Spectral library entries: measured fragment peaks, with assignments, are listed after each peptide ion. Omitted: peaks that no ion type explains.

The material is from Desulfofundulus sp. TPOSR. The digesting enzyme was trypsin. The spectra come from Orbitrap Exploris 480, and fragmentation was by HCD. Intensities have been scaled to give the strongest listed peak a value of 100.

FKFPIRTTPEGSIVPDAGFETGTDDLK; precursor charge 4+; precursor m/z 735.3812
102.056:7 [imm E],
120.081:100 [imm F],
129.103:29 [y(1)-H2O],
130.087:4 [y(1)-NH3],
147.114:8 [y(1)],
177.103:10 [int. GF-CO],
185.093:8 [int. PD-CO],
205.098:6 [int. GF],
213.088:32 [int. PD],
249.125:5 [int. FE-CO],
260.199:18 [y(2)],
276.172:17 [b(2)],
277.120:9 [int. FE],
284.126:23 [int. PEG],
312.159:3 [int. VPD],
341.148:20 [int. PDAG],
366.184:3 [y(7)-H2O++],
371.160:3 [int. PEGS],
375.226:6 [y(3)],
389.131:3 [int. GTDD],
405.232:3 [b(3)-H2O],
423.242:13 [b(3)],
488.218:5 [int. PDAGF],
490.254:7 [y(4)],
504.241:6 [y(9)-H2O++],
591.304:11 [y(5)],
609.338:3 [b(10)++],
617.258:7 [int. PDAGFE],
630.312:3 [y(6)-H2O],
637.852:6 [b(11)++],
648.323:42 [y(6)],
672.362:27 [b(12)-H2O++],
674.308:12 [y(13)-H2O++],
681.368:44 [b(12)++],
683.316:34 [y(13)++],
728.906:22 [b(13)-H2O++],
737.911:43 [b(13)++],
749.372:68 [y(7)],
778.439:7 [b(14)-H2O++],
787.446:60 [b(14)++],
860.404:16 [y(8)-H2O],
878.415:46 [y(8)],
893.483:10 [b(16)++],
929.008:5 [b(17)++],
957.514:28 [b(18)++],
991.574:4 [b(8)],
1007.472:3 [y(9)-H2O],
1025.477:13 [y(9)],
1031.054:4 [b(19)++],
1031.559:7 [b(19)++ isotope],
1064.503:3 [y(10)-H2O],
1082.508:23 [y(10)],
1086.568:5 [b(20)-H2O++],
1135.543:3 [y(11)-H2O],
1153.545:10 [y(11)],
1250.571:3 [y(12)-H2O],
1343.712:4 [b(12)-H2O],
1344.718:5 [b(12)-H2O isotope],
1361.731:9 [b(12)],
1365.629:18 [y(13)],
1474.827:7 [b(13)],
1573.888:14 [b(14)]
Confidence: 99%

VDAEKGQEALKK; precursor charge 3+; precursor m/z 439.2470
102.056:2 [imm E],
129.103:72 [y(1)-H2O],
130.087:10 [y(1)-NH3],
147.114:19 [y(1)],
159.077:6 [int. DA-CO],
173.093:3 [int. AE-CO],
187.073:7 [int. DA],
187.108:16 [a(2)],
201.087:4 [int. AE],
215.103:22 [b(2)],
242.187:2 [int. LK],
257.200:3 [y(2)-H2O],
275.209:15 [y(2)],
388.294:4 [y(3)],
442.276:3 [y(8)-H2O++],
442.770:4 [y(8)-NH3++],
451.277:16 [y(8)++],
459.331:6 [y(4)],
506.794:6 [y(9)-H2O++],
515.799:8 [y(9)++],
542.315:4 [y(10)-H2O++],
542.810:3 [y(10)-NH3++],
551.319:58 [y(10)++],
588.376:5 [y(5)],
599.826:12 [y(11)-H2O++],
600.320:11 [y(11)-NH3++],
608.832:100 [y(11)++],
755.450:4 [y(7)-H2O],
773.455:30 [y(7)],
901.546:13 [y(8)]
Confidence: 99%

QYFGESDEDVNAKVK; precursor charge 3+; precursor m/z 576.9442
101.072:8 [a(1)],
102.056:23 [imm E],
120.081:100 [imm F],
129.103:34 [y(1)-H2O],
130.087:8 [y(1)-NH3],
136.077:17 [imm Y],
147.113:18 [y(1)],
159.078:9 [int. GE-CO],
177.104:3 [int. FG-CO],
187.073:12 [int. GE],
200.141:4 [int. AK],
203.067:10 [int. SD],
205.099:12 [int. FG],
245.079:8 [int. DE],
246.182:13 [y(2)],
264.136:21 [a(2)],
274.122:10 [b(2)-H2O],
275.104:3 [b(2)-NH3],
280.185:3 [y(5)++],
292.132:6 [b(2)],
314.183:6 [int. NAK],
329.717:4 [y(6)++],
332.112:4 [int. ESD],
334.142:8 [int. FGE],
360.104:4 [int. DED],
374.280:8 [y(3)],
387.231:4 [y(7)++],
389.131:3 [int. GESD],
413.254:7 [int. VNAK],
421.186:7 [b(3)-H2O],
422.174:8 [b(3)-NH3],
439.193:2 [b(3)],
442.748:6 [y(8)-H2O++],
445.314:12 [y(4)],
447.140:4 [int. SDED],
451.754:8 [y(8)++],
478.208:8 [b(4)-H2O],
479.199:4 [b(4)-NH3],
509.268:7 [y(9)++],
542.333:8 [y(5)-NH3],
543.778:3 [y(10)-H2O++],
544.272:2 [y(10)-NH3++],
552.782:26 [y(10)++],
559.359:43 [y(5)],
570.941:11 [precursor-H2O+++],
607.254:18 [b(5)-H2O],
608.286:7 [y(11)-H2O++],
608.797:3 [y(11)-NH3++],
617.303:8 [y(11)++],
636.806:8 [y(12)-H2O++],
645.815:35 [y(12)++],
658.431:20 [y(6)],
694.289:6 [b(6)-H2O],
710.354:3 [y(13)-H2O++],
710.848:3 [y(13)-NH3++],
719.349:16 [y(13)++],
756.416:3 [y(7)-NH3],
773.459:28 [y(7)],
809.313:21 [b(7)-H2O],
884.487:4 [y(8)-H2O],
902.504:17 [y(8)],
938.361:3 [b(8)-H2O],
1017.533:12 [y(9)],
1053.385:15 [b(9)-H2O],
1104.558:19 [y(10)],
1290.641:4 [y(12)]
Confidence: 99%

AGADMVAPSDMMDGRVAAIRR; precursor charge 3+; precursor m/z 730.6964
101.071:8 [a(2)],
129.066:15 [b(2)],
175.120:56 [y(1)],
200.104:9 [b(3)],
244.093:11 [int. GAD],
315.131:34 [b(4)],
375.135:6 [int. GADM],
418.176:6 [a(5)],
446.170:30 [b(5)],
449.791:27 [y(8)++],
527.234:5 [b(6)-H2O],
545.244:17 [b(6)],
588.283:6 [a(7)],
616.278:6 [b(7)],
629.835:11 [y(11)-NH3++],
638.344:18 [y(11)++],
739.372:6 [y(13)++],
778.898:52 [y(14)-H2O++],
787.901:96 [y(14)++],
814.417:53 [y(15)-H2O++],
814.913:64 [y(15)-NH3++],
823.421:100 [y(15)++],
863.954:26 [y(16)-H2O++],
864.451:35 [y(16)-H2O++ isotope],
872.954:36 [y(16)++],
873.454:45 [y(16)++ isotope],
938.483:16 [y(17)++],
995.984:5 [y(18)++],
996.487:9 [y(18)++ isotope]
Confidence: 99%